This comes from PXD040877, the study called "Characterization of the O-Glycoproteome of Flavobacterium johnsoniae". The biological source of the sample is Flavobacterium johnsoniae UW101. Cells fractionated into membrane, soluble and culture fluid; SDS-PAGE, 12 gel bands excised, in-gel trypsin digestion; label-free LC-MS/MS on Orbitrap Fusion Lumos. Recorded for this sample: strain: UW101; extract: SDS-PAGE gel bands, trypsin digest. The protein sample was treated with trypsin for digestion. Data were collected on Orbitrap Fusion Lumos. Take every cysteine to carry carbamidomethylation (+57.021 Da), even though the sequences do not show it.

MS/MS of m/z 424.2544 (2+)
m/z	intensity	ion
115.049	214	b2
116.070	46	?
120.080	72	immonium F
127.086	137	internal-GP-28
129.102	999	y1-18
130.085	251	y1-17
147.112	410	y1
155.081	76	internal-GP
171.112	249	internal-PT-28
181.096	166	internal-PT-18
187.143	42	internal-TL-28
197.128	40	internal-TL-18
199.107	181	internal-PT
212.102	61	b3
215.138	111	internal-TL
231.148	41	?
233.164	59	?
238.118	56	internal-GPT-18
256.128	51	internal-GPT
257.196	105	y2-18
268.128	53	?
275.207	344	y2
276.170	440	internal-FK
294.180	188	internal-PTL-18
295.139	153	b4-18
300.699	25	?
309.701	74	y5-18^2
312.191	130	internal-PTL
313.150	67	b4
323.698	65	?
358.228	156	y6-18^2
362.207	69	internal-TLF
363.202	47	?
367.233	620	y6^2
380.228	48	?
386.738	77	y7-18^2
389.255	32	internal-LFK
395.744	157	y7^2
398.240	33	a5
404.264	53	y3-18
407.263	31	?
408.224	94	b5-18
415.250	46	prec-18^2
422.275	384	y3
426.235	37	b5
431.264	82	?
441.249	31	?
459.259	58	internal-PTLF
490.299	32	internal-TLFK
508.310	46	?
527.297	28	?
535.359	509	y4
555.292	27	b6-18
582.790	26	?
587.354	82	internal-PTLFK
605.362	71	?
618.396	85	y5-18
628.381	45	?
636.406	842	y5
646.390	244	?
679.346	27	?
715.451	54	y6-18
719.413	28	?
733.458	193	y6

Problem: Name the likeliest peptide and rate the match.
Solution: GGPTLFKK
Reliability: confident, 99%

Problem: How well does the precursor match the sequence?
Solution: Calculated m/z 424.2554 implies an error of -2.5 ppm.